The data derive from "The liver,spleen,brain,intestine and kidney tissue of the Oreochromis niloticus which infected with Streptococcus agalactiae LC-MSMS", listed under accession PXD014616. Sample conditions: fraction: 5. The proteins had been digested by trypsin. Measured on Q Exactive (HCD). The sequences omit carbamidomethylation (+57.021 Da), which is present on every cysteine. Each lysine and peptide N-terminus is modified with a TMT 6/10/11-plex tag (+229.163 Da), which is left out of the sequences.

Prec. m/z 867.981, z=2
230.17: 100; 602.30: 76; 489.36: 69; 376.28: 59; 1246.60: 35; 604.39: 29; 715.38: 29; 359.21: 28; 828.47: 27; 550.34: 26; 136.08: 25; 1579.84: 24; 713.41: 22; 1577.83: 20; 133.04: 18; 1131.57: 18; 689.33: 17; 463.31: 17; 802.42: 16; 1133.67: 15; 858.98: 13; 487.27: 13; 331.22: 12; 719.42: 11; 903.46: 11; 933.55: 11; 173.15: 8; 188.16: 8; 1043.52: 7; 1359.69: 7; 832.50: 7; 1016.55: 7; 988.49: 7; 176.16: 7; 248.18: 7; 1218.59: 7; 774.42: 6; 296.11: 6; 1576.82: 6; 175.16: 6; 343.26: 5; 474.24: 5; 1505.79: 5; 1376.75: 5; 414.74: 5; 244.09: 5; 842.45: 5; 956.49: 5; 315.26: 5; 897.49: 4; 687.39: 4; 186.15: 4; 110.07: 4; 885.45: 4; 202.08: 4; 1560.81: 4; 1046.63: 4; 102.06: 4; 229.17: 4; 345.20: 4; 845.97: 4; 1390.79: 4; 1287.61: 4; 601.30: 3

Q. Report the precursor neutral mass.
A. First m/z − 1.00728, then × 2: 1733.947 Da.

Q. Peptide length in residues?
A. Length: 11 residues.

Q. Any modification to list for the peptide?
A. No, none.

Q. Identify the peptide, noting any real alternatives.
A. EQDSLTLDDIK
Confidence in the match: 0.99
Other possibilities: -

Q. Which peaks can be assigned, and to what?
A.
tag ion 230.17
b3 602.30
y2 489.36
y1 376.28
b9 1246.60
y3 604.39
b1 359.21
b8 1131.57
b4 689.33
b5 802.42
y8 1133.67
p-H2O++ 858.98
b2 487.27
a1 331.22
y4 719.42
b6 903.46
y6 933.55
b10 1359.69
y5 832.50
b7 1016.55
a5 774.42
y10 1376.75
internal QD 244.09
b6-H2O 885.45
y7 1046.63
Imm-E 102.06